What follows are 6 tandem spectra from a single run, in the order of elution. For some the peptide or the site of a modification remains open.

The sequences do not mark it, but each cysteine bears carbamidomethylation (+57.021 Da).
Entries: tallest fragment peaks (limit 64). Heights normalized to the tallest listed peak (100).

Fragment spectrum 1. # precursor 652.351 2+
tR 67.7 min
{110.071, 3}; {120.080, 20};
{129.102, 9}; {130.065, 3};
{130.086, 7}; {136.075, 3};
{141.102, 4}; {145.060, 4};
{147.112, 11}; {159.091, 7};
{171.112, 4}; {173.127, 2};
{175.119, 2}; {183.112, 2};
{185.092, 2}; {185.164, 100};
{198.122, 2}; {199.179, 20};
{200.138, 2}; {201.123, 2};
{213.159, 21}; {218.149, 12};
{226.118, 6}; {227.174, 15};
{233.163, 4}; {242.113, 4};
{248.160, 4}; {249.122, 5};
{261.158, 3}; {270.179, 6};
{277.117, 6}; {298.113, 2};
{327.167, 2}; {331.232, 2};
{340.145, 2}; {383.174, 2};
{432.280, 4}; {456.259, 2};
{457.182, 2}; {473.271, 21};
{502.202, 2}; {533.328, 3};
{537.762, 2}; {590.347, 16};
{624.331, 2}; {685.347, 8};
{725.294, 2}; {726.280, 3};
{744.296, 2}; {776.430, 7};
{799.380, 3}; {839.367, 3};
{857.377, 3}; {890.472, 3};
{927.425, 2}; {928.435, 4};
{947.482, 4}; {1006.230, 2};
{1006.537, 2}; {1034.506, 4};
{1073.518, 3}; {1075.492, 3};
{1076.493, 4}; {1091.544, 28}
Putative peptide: VIGSGNWGTTIAK
P(correct): 99%
Modifications: none
Bonds covered: 11 of 12
Measured neutral mass: 1302.687 Da
Termini: one end was not made by the enzyme
Peak assignments:
{110.071, 3} <none>; {120.080, 20} <none>;
{129.102, 9} <y1-H2O>; {130.065, 3} <none>;
{130.086, 7} <y1-NH3>; {136.075, 3} <none>;
{141.102, 4} <none>; {145.060, 4} <internal GS>;
{147.112, 11} <y1>; {159.091, 7} <immonium W>;
{171.112, 4} <internal IG>; {173.127, 2} <none>;
{175.119, 2} <none>; {183.112, 2} <none>;
{185.092, 2} <none>; {185.164, 100} <a2>;
{198.122, 2} <none>; {199.179, 20} <none>;
{200.138, 2} <y2-H2O>; {201.123, 2} <y2-NH3>;
{213.159, 21} <b2>; {218.149, 12} <y2>;
{226.118, 6} <none>; {227.174, 15} <none>;
{233.163, 4} <none>; {242.113, 4} <none>;
{248.160, 4} <none>; {249.122, 5} <none>;
{261.158, 3} <none>; {270.179, 6} <b3>;
{277.117, 6} <none>; {298.113, 2} <none>;
{327.167, 2} <none>; {331.232, 2} <y3>;
{340.145, 2} <none>; {383.174, 2} <none>;
{432.280, 4} <y4>; {456.259, 2} <none>;
{457.182, 2} <none>; {473.271, 21} <none>;
{502.202, 2} <none>; {533.328, 3} <y5>;
{537.762, 2} <y11-NH3 2+>; {590.347, 16} <y6>;
{624.331, 2} <none>; {685.347, 8} <none>;
{725.294, 2} <none>; {726.280, 3} <none>;
{744.296, 2} <none>; {776.430, 7} <y7>;
{799.380, 3} <none>; {839.367, 3} <none>;
{857.377, 3} <none>; {890.472, 3} <y8>;
{927.425, 2} <none>; {928.435, 4} <none>;
{947.482, 4} <y9>; {1006.230, 2} <none>;
{1006.537, 2} <none>; {1034.506, 4} <y10>;
{1073.518, 3} <y11-H2O>; {1075.492, 3} <none>;
{1076.493, 4} <none>; {1091.544, 28} <y11>

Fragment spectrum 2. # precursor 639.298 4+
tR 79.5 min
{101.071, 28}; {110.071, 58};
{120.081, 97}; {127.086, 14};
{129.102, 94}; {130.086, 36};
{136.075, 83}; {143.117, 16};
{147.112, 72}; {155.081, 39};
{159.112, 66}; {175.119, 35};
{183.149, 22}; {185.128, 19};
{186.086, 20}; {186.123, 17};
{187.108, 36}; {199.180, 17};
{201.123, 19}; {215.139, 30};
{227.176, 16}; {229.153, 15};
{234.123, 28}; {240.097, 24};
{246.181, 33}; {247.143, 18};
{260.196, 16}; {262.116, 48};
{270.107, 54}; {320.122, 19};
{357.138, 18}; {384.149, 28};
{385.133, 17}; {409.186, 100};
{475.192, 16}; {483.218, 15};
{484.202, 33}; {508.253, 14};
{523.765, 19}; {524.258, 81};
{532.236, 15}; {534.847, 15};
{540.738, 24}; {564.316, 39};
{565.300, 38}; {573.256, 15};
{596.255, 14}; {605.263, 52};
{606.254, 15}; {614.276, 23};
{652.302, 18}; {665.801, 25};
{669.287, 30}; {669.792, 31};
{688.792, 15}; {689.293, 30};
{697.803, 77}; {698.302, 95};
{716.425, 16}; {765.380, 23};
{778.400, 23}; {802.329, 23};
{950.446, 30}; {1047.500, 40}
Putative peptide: SVEM(ox)HHETLEQGLPGDNVGFN(deam)VK
P(correct): 55%
Competing matches: SVEM(ox)HHETLEQGLPGDN(deam)VGFNVK (prob. 40%)
Measured neutral mass: 2553.163 Da
Peak assignments for the first candidate:
{101.071, 28} <immonium Q>; {110.071, 58} <immonium H>;
{120.081, 97} <immonium F>; {127.086, 14} <internal PG-CO>;
{129.102, 94} <y1-H2O>; {130.086, 36} <y1-NH3>;
{136.075, 83} <none>; {143.117, 16} <none>;
{147.112, 72} <y1>; {155.081, 39} <internal PG>;
{159.112, 66} <a2>; {175.119, 35} <none>;
{183.149, 22} <none>; {185.128, 19} <none>;
{186.086, 20} <internal QG>; {186.123, 17} <none>;
{187.108, 36} <b2>; {199.180, 17} <none>;
{201.123, 19} <none>; {215.139, 30} <internal TL>;
{227.176, 16} <none>; {229.153, 15} <y2-NH3>;
{234.123, 28} <none>; {240.097, 24} <none>;
{246.181, 33} <y2>; {247.143, 18} <none>;
{260.196, 16} <none>; {262.116, 48} <none>;
{270.107, 54} <internal PGD>; {320.122, 19} <internal GFN(deam)>;
{357.138, 18} <none>; {384.149, 28} <internal PGDN>;
{385.133, 17} <none>; {409.186, 100} <none>;
{475.192, 16} <b8-H2O 2+>; {483.218, 15} <internal PGDNV>;
{484.202, 33} <b8 2+>; {508.253, 14} <none>;
{523.765, 19} <none>; {524.258, 81} <y10 2+>;
{532.236, 15} <none>; {534.847, 15} <none>;
{540.738, 24} <b9 2+>; {564.316, 39} <none>;
{565.300, 38} <y5>; {573.256, 15} <none>;
{596.255, 14} <b10-H2O 2+>; {605.263, 52} <b10 2+>;
{606.254, 15} <none>; {614.276, 23} <none>;
{652.302, 18} <none>; {665.801, 25} <none>;
{669.287, 30} <b11 2+>; {669.792, 31} <b11 2+ 13C>;
{688.792, 15} <b12-H2O 2+>; {689.293, 30} <b12-NH3 2+>;
{697.803, 77} <b12 2+>; {698.302, 95} <b12 2+ 13C>;
{716.425, 16} <none>; {765.380, 23} <none>;
{778.400, 23} <y7>; {802.329, 23} <none>;
{950.446, 30} <y9>; {1047.500, 40} <y10>

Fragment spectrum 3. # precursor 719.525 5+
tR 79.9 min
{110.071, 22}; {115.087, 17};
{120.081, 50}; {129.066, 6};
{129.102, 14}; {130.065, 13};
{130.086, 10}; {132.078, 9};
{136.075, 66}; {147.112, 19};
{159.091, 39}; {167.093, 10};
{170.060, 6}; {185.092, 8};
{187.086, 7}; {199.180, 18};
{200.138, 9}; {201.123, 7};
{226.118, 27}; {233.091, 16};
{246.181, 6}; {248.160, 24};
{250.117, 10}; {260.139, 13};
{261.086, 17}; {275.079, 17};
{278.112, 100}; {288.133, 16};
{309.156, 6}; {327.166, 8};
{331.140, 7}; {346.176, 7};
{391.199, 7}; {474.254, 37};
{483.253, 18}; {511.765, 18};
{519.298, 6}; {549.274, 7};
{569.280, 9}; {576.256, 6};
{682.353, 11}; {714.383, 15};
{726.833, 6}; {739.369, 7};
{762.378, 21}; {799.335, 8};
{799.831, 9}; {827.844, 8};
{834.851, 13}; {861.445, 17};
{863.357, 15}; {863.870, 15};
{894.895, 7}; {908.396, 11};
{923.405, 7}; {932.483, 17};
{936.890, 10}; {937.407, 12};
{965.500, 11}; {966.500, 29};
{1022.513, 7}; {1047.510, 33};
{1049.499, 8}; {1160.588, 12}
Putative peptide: none found
Measured neutral mass: 3592.589 Da

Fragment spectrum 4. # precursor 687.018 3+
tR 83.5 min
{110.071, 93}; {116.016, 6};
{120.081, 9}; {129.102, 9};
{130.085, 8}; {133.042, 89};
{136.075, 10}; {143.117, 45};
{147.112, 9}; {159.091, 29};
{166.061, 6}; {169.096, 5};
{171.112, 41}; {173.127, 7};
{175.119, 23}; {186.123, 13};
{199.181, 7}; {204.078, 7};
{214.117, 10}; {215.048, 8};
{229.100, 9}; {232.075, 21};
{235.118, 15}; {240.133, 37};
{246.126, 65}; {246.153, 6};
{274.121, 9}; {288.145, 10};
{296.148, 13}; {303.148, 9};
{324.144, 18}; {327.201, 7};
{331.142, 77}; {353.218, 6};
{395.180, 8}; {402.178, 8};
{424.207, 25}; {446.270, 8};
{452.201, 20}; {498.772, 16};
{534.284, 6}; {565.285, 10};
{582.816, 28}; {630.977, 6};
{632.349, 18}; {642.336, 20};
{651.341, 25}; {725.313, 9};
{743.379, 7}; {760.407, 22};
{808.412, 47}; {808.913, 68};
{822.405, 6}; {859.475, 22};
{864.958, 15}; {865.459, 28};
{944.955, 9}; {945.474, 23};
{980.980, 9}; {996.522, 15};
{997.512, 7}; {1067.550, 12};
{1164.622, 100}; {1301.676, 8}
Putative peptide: unidentified
Measured neutral mass: 2058.032 Da

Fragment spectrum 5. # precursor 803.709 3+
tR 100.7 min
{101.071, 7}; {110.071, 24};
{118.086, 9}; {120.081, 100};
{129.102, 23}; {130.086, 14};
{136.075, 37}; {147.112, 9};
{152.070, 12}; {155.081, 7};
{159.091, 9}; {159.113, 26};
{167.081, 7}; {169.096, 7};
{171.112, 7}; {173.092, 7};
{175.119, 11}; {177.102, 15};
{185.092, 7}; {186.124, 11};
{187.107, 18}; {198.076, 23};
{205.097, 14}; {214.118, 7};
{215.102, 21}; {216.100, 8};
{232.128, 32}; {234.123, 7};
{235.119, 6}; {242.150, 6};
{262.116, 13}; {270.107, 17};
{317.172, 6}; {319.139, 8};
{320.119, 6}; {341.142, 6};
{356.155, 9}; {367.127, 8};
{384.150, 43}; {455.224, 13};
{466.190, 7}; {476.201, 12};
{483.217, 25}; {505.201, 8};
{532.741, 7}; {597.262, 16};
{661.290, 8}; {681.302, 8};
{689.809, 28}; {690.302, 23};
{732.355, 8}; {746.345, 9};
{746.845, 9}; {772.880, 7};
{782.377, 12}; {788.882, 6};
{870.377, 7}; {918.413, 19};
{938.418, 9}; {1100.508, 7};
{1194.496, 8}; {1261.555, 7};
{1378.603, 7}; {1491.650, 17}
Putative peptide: SVEMHHETLEQGLPGDNVGFNV
P(correct): 90%
Modifications: none
Bonds covered: 9 of 21
Measured neutral mass: 2408.105 Da
Termini: one end was not made by the enzyme
Peak assignments:
{101.071, 7} <immonium Q>; {110.071, 24} <immonium H>;
{118.086, 9} <y1>; {120.081, 100} <immonium F>;
{129.102, 23} <none>; {130.086, 14} <none>;
{136.075, 37} <none>; {147.112, 9} <none>;
{152.070, 12} <none>; {155.081, 7} <none>;
{159.091, 9} <none>; {159.113, 26} <a2>;
{167.081, 7} <none>; {169.096, 7} <b2-H2O>;
{171.112, 7} <none>; {173.092, 7} <none>;
{175.119, 11} <none>; {177.102, 15} <none>;
{185.092, 7} <none>; {186.124, 11} <none>;
{187.107, 18} <b2>; {198.076, 23} <none>;
{205.097, 14} <none>; {214.118, 7} <y2-H2O>;
{215.102, 21} <y2-NH3>; {216.100, 8} <none>;
{232.128, 32} <y2>; {234.123, 7} <none>;
{235.119, 6} <none>; {242.150, 6} <none>;
{262.116, 13} <none>; {270.107, 17} <internal PGD>;
{317.172, 6} <none>; {319.139, 8} <internal GFN>;
{320.119, 6} <none>; {341.142, 6} <none>;
{356.155, 9} <none>; {367.127, 8} <none>;
{384.150, 43} <internal PGDN>; {455.224, 13} <none>;
{466.190, 7} <none>; {476.201, 12} <b8 2+>;
{483.217, 25} <internal PGDNV>; {505.201, 8} <none>;
{532.741, 7} <b9 2+>; {597.262, 16} <b10 2+>;
{661.290, 8} <b11 2+>; {681.302, 8} <b12-NH3 2+>;
{689.809, 28} <b12 2+>; {690.302, 23} <none>;
{732.355, 8} <none>; {746.345, 9} <b13 2+>;
{746.845, 9} <b13 2+ 13C>; {772.880, 7} <none>;
{782.377, 12} <none>; {788.882, 6} <none>;
{870.377, 7} <none>; {918.413, 19} <y9>;
{938.418, 9} <none>; {1100.508, 7} <none>;
{1194.496, 8} <none>; {1261.555, 7} <none>;
{1378.603, 7} <b12>; {1491.650, 17} <none>

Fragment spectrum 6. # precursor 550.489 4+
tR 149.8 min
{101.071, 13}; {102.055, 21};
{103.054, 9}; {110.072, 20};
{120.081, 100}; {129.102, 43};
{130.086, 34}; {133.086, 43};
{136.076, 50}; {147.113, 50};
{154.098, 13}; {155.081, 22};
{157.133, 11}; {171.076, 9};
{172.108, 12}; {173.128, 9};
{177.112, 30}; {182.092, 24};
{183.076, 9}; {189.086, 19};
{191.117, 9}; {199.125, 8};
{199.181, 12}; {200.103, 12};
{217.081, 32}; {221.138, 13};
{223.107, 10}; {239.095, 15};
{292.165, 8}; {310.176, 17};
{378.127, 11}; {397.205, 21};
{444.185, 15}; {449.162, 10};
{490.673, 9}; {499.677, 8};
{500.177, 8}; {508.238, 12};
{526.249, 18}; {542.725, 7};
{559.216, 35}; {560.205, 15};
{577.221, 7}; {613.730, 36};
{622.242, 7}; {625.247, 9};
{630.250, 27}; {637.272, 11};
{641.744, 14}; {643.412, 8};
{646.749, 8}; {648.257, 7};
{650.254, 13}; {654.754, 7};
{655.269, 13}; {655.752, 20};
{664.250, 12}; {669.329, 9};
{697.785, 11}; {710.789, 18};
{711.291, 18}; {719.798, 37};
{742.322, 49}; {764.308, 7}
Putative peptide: QAFDDAISELDTLSEESYK plus a potassium ion in place of a proton (+37.956 Da), site not determined
P(correct): 90%
Measured neutral mass: 2197.927 Da
Peak assignments:
{101.071, 13} <a1>; {102.055, 21} <immonium E>;
{103.054, 9} <none>; {110.072, 20} <none>;
{120.081, 100} <immonium F>; {129.102, 43} <y1-H2O>;
{130.086, 34} <y1-NH3>; {133.086, 43} <none>;
{136.076, 50} <immonium Y>; {147.113, 50} <y1>;
{154.098, 13} <none>; {155.081, 22} <none>;
{157.133, 11} <none>; {171.076, 9} <none>;
{172.108, 12} <a2>; {173.128, 9} <none>;
{177.112, 30} <none>; {182.092, 24} <b2-H2O>;
{183.076, 9} <b2-NH3>; {189.086, 19} <internal SE-CO>;
{191.117, 9} <none>; {199.125, 8} <none>;
{199.181, 12} <none>; {200.103, 12} <b2>;
{217.081, 32} <internal SE>; {221.138, 13} <none>;
{223.107, 10} <none>; {239.095, 15} <none>;
{292.165, 8} <y2-H2O>; {310.176, 17} <y2>;
{378.127, 11} <internal FDD>; {397.205, 21} <y3>;
{444.185, 15} <b4-H2O>; {449.162, 10} <internal AFDD>;
{490.673, 9} <none>; {499.677, 8} <none>;
{500.177, 8} <none>; {508.238, 12} <y4-H2O>;
{526.249, 18} <y4>; {542.725, 7} <none>;
{559.216, 35} <b5-H2O>; {560.205, 15} <b5-NH3>;
{577.221, 7} <b5>; {613.730, 36} <none>;
{622.242, 7} <none>; {625.247, 9} <none>;
{630.250, 27} <b6-H2O>; {637.272, 11} <y5-H2O>;
{641.744, 14} <none>; {643.412, 8} <none>;
{646.749, 8} <none>; {648.257, 7} <b6>;
{650.254, 13} <none>; {654.754, 7} <none>;
{655.269, 13} <none>; {655.752, 20} <none>;
{664.250, 12} <none>; {669.329, 9} <none>;
{697.785, 11} <none>; {710.789, 18} <y12-H2O 2+>;
{711.291, 18} <y12-NH3 2+>; {719.798, 37} <y12 2+>;
{742.322, 49} <y6>; {764.308, 7} <none>

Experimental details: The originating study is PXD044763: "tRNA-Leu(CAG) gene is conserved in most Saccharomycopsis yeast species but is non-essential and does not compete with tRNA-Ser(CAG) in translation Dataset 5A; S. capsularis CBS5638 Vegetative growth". Sampled organism(s): Saccharomycopsis capsularis. Sample details: strain: CBS5638; material: cells; time: 3 days (vegetative growth); medium: YPD agar. Digestion was done with trypsin. Mass spectrometer Q Exactive, fragmentation HCD.